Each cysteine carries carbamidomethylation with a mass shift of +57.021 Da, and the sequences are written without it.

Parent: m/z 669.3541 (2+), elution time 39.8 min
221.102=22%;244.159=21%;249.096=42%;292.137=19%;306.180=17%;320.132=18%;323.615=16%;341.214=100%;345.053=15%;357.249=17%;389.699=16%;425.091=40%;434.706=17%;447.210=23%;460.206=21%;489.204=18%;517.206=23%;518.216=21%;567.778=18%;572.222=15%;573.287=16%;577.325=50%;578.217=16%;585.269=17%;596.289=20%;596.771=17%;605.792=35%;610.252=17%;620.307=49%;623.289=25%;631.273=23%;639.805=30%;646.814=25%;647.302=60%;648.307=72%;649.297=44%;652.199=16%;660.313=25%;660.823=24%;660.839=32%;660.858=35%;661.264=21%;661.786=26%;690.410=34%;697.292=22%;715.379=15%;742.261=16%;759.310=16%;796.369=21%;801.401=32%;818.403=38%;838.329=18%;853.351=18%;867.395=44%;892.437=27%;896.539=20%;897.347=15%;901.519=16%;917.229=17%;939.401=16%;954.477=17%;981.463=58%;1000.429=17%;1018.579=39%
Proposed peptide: no reliable match
Precursor neutral mass: 1336.694 Da

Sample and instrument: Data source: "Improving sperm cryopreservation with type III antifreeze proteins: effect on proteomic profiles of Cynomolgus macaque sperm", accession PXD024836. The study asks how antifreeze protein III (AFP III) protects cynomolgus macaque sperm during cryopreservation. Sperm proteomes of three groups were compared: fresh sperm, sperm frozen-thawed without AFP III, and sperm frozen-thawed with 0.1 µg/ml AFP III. Conditions of this sample: organism: Macaca fascicularis; material: sperm. Protease used: trypsin. Instrument of acquisition: timsTOF Pro.